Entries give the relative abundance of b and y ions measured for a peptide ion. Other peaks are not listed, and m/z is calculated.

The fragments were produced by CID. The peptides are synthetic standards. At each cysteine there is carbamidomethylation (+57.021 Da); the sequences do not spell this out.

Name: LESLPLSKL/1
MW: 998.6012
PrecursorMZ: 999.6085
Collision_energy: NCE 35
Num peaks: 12
330.166 16 b_3
347.229 60 y_3
443.250 13 b_4
460.313 9 y_4
540.303 81 b_5
557.366 999 y_5
653.387 51 b_6
670.450 75 y_6
740.419 78 b_7
757.482 314 y_7
868.514 198 b_8
886.524 99 y_8

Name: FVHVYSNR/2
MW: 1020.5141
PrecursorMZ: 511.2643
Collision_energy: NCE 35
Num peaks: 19
175.119 39 y_1
242.139 6 b_4 2+
247.144 28 b_2
270.132 7 y_4 2+
289.162 18 y_2
367.187 10 b_6 2+
376.194 90 y_3
384.203 281 b_3
388.196 999 y_6 2+
424.208 7 b_7 2+
437.730 95 y_7 2+
483.271 259 b_4
539.257 437 y_4
638.326 330 y_5
646.335 55 b_5
733.367 15 b_6
775.385 190 y_6
847.410 26 b_7
874.453 17 y_7

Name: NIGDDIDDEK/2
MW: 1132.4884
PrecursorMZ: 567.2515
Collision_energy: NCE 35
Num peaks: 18
228.134 147 b_2
276.155 17 y_2
285.156 10 b_3
391.182 10 y_3
400.183 15 b_4
453.688 1 y_8 2+
506.209 45 y_4
510.230 48 y_9 2+
515.210 13 b_5
619.293 18 y_5
628.294 12 b_6
734.320 31 y_6
743.321 7 b_7
849.347 37 y_7
858.348 26 b_8
906.369 999 y_8
987.390 6 b_9
1019.453 2 y_9